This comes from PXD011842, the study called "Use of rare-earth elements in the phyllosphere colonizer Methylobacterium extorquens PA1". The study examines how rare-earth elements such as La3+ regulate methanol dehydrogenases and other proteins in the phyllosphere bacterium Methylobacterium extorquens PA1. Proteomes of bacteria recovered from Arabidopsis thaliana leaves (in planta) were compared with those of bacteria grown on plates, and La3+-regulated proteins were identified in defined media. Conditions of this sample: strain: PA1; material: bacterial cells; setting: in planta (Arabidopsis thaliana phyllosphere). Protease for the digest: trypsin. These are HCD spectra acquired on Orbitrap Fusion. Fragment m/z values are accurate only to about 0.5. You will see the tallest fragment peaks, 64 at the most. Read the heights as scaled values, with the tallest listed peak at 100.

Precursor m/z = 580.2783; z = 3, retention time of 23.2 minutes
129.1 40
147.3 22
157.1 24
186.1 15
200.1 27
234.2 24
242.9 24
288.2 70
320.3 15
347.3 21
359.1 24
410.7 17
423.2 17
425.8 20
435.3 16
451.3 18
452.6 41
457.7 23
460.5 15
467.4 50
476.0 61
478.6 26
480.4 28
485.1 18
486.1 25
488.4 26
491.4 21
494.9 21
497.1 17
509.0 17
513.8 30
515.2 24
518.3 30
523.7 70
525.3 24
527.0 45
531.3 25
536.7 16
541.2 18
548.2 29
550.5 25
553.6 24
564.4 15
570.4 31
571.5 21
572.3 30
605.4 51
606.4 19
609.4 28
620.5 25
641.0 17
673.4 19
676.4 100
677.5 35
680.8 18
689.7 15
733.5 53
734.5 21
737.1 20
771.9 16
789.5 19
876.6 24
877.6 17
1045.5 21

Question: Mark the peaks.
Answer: 288.2 y2+ +LR, 518.3 y4+ +DD, 605.4 y5+ +S, 676.4 y6+ +A, 789.5 y7+ +L, 876.6 y8+ +S, 476.0 b8++, 157.1 y1-H2O+, 570.4 b5-H2O+, 606.4 y5+ M+1, 677.5 y6+ M+1, 877.6 y8+ M+1

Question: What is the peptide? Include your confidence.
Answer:
1. ELHHAM[Oxidation]QSLASDDLR (0.99)